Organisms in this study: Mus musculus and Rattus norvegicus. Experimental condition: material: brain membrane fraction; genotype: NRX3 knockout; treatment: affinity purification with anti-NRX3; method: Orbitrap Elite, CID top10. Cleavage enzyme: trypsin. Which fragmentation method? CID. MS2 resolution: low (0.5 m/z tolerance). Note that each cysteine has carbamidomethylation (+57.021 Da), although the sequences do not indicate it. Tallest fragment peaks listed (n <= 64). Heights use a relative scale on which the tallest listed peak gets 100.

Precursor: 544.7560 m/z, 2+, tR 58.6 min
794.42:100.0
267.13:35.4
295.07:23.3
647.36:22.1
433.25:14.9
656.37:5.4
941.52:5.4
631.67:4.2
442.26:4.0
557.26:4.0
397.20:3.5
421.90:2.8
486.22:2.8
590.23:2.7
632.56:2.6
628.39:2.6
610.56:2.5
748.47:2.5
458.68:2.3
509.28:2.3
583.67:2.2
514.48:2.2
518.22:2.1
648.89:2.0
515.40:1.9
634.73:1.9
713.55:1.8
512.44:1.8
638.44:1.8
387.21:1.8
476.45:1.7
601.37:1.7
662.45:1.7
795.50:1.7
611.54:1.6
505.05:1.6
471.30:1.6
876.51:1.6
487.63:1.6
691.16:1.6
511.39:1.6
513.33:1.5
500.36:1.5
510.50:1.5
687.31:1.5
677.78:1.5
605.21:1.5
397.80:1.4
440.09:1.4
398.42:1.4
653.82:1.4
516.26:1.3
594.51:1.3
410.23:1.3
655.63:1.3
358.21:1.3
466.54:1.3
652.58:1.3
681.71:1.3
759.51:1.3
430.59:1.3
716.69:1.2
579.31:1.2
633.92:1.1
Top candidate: FFFDVGS[Formyl]NK
Probability: 0.85
Alternatives: none
Modified residues: formylation on S7
Calculated monoisotopic mass: 1087.4975 Da
Cleavages seen: 5 of 8
Neutral mass: 1087.497 Da
Fragment matches: a2 (267.13), b2 (295.07), y4 (433.25), b3 (442.26), b4 (557.26), a5 (628.39), y6 (647.36), b5 (656.37), y7 (794.42), y7 iso1 (795.50), y8 (941.52)